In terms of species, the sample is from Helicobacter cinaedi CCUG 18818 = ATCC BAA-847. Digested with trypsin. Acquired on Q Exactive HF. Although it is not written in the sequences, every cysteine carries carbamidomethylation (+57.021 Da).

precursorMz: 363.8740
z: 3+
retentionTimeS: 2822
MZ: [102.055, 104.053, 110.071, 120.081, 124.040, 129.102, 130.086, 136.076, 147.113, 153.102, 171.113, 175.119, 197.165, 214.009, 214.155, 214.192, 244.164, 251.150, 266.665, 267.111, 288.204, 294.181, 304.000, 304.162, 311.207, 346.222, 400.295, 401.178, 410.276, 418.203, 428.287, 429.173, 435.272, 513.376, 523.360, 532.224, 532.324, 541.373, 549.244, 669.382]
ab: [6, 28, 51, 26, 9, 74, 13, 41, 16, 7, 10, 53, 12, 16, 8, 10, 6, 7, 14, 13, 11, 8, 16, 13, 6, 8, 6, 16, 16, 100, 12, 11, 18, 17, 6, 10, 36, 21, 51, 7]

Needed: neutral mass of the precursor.
1088.600 Da, found by subtracting 1.00728 from the m/z and multiplying the difference by 3.

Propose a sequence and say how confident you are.
KIVSLMNER
Confidence: very strong

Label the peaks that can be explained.
102.055 is immonium E | 104.053 is immonium M | 175.119 is y_1 | 214.192 is a_2 | 304.162 is y_2 | 400.295 is a_4 | 401.178 is y_3-NH3 | 410.276 is b_4-H2O | 418.203 is y_3 | 428.287 is b_4 | 513.376 is a_5 | 523.360 is b_5-H2O | 532.224 is y_4-NH3 | 541.373 is b_5 | 549.244 is y_4

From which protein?
Shikimate kinase (aroK, A0AAI8ML07), residues 156 to 164.

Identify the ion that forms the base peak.
It is y_3 at m/z 418.203: the last 3 residues (NER), charge 1+.